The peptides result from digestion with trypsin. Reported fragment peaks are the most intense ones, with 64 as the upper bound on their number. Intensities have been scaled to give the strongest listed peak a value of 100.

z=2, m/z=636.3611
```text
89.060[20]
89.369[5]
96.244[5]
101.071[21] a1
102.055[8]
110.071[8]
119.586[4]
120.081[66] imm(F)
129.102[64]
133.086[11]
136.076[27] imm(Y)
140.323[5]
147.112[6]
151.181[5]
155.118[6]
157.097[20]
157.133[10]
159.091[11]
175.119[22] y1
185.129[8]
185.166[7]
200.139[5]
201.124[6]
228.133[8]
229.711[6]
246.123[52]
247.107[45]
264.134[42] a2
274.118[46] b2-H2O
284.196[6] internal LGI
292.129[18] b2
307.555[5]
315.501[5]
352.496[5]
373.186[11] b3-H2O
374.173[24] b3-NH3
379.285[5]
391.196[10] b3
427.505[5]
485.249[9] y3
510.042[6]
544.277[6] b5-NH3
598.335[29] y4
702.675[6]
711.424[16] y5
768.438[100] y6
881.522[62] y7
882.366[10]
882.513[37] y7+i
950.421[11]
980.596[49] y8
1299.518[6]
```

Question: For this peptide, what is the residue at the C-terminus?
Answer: R, that is, arginine.

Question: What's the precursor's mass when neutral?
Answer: 1270.708 Da, from (m/z − 1.00728) × 2.

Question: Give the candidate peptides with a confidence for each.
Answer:
#1 QYVLGILFYR (prob. 0.99)

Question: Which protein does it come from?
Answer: site-specific DNA-methyltransferase (adenine-specific) (EGM89_01885, A0AB74KQ53, Helicobacter pylori), residues 39 to 48; the same sequence is also encoded elsewhere (other genes: 26).

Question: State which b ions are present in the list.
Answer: b2 and b3.